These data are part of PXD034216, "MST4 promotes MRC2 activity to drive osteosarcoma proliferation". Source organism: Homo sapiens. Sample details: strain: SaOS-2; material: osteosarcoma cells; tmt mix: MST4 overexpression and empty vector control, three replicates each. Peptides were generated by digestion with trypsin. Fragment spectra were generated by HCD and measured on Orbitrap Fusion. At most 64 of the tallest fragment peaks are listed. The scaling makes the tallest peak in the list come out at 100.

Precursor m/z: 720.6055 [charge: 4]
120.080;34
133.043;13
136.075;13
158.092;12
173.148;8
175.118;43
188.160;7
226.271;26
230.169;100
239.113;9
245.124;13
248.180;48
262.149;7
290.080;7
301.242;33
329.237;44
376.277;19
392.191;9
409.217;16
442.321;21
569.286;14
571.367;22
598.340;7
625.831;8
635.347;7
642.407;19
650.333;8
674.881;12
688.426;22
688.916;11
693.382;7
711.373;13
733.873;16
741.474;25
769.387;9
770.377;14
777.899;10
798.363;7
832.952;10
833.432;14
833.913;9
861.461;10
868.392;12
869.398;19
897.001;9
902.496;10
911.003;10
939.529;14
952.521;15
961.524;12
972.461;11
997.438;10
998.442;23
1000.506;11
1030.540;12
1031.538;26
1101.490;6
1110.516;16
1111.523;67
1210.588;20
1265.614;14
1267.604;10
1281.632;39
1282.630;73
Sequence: [TMT6plex]-AVEDINEHITDAQLEAMTELHDR (85%)
Mods: a TMT 6/10/11-plex tag on the N-terminus | Bond coverage: 10 of 22 | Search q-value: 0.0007 | Taxon: Homo sapiens | Measured neutral mass: 2878.393 Da
What each peak is: y1 at 175.12, y6 at 770.38, y8 at 972.46, y9 at 1101.49, b7 at 1000.51, b8++ at 569.29, b9++ at 625.83, b11++ at 733.87, b12++ at 769.39, b13++ at 833.43, y1-NH3 at 158.09, whole tag at 230.17